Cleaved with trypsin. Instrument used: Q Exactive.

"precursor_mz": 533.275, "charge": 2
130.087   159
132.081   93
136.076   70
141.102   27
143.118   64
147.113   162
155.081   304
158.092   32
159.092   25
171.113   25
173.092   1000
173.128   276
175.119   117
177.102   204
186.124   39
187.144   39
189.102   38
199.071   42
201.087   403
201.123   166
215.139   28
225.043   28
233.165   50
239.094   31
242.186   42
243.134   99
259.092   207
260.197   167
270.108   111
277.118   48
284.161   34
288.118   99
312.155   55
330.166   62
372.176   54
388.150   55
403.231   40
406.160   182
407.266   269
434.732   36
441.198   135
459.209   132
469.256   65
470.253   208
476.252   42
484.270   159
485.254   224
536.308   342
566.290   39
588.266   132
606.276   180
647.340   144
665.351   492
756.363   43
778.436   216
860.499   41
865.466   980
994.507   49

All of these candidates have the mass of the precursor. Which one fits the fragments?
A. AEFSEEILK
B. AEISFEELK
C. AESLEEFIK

C fits best.

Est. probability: 0.99
Explained peaks:
173.092  a2
865.466  y7
665.351  y5
201.087  b2
536.308  y4
173.128  internal SL-CO
407.266  y3
778.436  y6
259.092  internal EE
406.160  internal EEF
260.197  y2
201.123  internal SL
147.113  y1
130.087  y1-NH3
647.340  y5-H2O
459.209  internal ESLE
270.108  b3-H2O
288.118  b3
243.134  internal LE
330.166  internal ESL
388.150  internal EEF-H2O
312.155  internal ESL-H2O
372.176  internal LEE
994.507  y8
277.118  internal EF
242.186  y2-H2O
215.139  internal LE-CO